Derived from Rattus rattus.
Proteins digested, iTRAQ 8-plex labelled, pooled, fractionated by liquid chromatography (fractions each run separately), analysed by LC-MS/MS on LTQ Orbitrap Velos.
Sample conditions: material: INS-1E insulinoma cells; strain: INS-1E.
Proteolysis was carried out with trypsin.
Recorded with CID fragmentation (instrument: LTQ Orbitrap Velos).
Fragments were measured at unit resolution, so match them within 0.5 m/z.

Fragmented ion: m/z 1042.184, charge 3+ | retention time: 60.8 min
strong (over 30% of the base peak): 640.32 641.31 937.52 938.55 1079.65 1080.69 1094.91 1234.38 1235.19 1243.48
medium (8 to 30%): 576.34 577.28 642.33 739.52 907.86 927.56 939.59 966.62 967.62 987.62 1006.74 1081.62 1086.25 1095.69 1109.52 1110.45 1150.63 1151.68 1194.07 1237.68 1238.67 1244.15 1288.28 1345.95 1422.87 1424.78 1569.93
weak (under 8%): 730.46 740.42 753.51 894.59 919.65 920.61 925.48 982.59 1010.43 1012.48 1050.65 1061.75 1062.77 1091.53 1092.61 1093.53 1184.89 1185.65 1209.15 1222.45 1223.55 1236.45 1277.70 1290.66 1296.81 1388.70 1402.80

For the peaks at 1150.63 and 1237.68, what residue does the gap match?
The gap amounts to 87.05; the matching residue is serine (S) at residue mass 87.03.

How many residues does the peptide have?
Length: 25 residues.

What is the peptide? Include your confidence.
(+304.21)-TTFVNVIASGQFNEDM(+15.99)IPTVGFNM(+15.99)R, 99%

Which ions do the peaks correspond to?
640.32 [y5] | 739.52 [y6] | 740.42 [y6 13C] | 753.51 [b4] | 937.52 [y8] | 938.55 [y8 13C] | 966.62 [b6] | 967.62 [b6 13C] | 1050.65 [y9] | 1061.75 [b7-18] | 1079.65 [b7] | 1094.91 [b17^2+] | 1150.63 [b8] | 1151.68 [b8 13C] | 1194.07 [b19^2+] | 1234.38 [b20-18^2+] | 1237.68 [b9] | 1238.67 [b9 13C] | 1243.48 [b20^2+] | 1277.70 [b10-17] | 1422.87 [b11] | 1569.93 [b12]

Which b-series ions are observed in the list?
b4, b6, b7, b8, b9, b11, b12, b17, b19 and b20.

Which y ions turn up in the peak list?
y5, y6, y8 and y9.